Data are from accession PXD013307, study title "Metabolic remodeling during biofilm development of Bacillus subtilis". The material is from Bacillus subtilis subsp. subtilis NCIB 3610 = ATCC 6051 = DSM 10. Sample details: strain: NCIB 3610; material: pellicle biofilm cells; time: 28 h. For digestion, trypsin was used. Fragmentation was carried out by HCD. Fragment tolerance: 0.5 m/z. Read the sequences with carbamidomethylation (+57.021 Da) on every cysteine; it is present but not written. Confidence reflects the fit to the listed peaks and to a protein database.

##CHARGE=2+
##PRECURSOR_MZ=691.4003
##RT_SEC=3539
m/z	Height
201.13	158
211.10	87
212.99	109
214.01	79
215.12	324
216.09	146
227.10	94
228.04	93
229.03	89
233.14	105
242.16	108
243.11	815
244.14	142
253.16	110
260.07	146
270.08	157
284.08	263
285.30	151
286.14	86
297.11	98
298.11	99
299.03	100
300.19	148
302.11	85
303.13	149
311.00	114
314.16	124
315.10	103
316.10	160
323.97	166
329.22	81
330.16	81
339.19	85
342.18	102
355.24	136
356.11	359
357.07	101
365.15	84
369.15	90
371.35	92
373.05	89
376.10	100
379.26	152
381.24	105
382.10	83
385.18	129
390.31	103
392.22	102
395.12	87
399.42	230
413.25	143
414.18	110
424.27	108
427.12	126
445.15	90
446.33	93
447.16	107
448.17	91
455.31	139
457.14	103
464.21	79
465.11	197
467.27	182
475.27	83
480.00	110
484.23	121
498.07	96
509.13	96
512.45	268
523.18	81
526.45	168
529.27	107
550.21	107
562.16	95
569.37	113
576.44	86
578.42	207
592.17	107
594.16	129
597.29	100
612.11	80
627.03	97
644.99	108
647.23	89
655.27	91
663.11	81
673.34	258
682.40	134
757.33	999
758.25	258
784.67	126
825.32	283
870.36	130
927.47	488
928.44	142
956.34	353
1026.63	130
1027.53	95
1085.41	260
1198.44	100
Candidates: {"LELVGIPMPEKR": "99%"}
Mods: none
Monoisotopic mass: 1380.7799 Da
Precursor mass error: +4.4 ppm
Share of listed intensity explained: 32%
Bonds covered: 7 of 11
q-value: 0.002
Protein: Oligopeptide transport ATP-binding protein OppD (oppD, P24136)
Peptide ends: one end was not made by the enzyme
Residues whose order the peaks leave open: L1-E2, P7-M8, P9-E10, K11-R12
Fragment matches:
mz,ion
215.12,a2
243.11,b2
303.13,y2
356.11,b3
357.07,b3 iso1
379.26,y6++
455.31,b4
464.21,y8++
484.23,a5
529.27,y4
682.40,p-H2O++
757.33,y6
758.25,y6 iso1
870.36,y7
927.47,y8
928.44,y8 iso1
1026.63,y9
1027.53,y9 iso1